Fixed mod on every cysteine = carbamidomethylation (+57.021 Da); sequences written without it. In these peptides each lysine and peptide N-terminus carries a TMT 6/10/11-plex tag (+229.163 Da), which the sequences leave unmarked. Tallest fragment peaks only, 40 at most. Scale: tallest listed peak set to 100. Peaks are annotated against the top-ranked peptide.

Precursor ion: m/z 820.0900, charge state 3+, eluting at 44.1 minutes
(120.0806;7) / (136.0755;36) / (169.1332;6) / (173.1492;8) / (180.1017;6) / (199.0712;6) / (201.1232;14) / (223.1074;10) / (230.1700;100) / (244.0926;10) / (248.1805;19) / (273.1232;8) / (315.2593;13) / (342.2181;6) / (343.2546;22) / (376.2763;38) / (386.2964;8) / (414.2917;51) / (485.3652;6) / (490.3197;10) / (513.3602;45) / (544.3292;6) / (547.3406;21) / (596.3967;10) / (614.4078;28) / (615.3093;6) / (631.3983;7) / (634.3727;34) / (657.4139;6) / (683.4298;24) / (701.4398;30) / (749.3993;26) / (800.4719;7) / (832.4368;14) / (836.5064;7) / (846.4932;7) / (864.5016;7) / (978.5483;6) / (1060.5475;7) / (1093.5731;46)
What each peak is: {"y1 +K": 376.2763, "y2 +N": 490.3197, "y3 +G": 547.3406, "y4 +S": 634.3727, "y5 +D": 749.3993, "b1 +L": 343.2546, "b2 +A": 414.2917, "b3 +V": 513.3602, "b4 +T": 614.4078, "b5 +S": 701.4398, "b6 +Y": 864.5016, "b7 +N": 978.5483, "b8 +D": 1093.5731, "y6-CH4SO": 832.4368, "y8-CH4SO": 1060.5475, "b4-H2O": 596.3967, "b5-H2O": 683.4298, "b6-H2O": 846.4932, "a1": 315.2593, "a2": 386.2964, "a3": 485.3652, "a6": 836.5064, "int(VT)": 201.1232, "int(QD)": 244.0926, "immonium Y": 136.0755, "cleaved tag": 230.1700}
Assignment: LAVTSYNDIQDLM[+15.9949]DSGNK (very high)
Calculated monoisotopic mass: 2457.2463 Da; Source protein: Kinesin-like protein KIF1A (Kif1a, F1M4A4); Position in protein: 184-201; Protein's organism: Rattus norvegicus; Precursor neutral mass: 2457.248 Da; Order not fixed by the main ion series: I9-M13

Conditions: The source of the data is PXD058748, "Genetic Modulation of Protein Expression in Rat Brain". Sample source (organism): Rattus norvegicus. Sample details: material: whole brain. enzyme=trypsin. For these measurements the instrument was Orbitrap Fusion and fragmentation was done by HCD.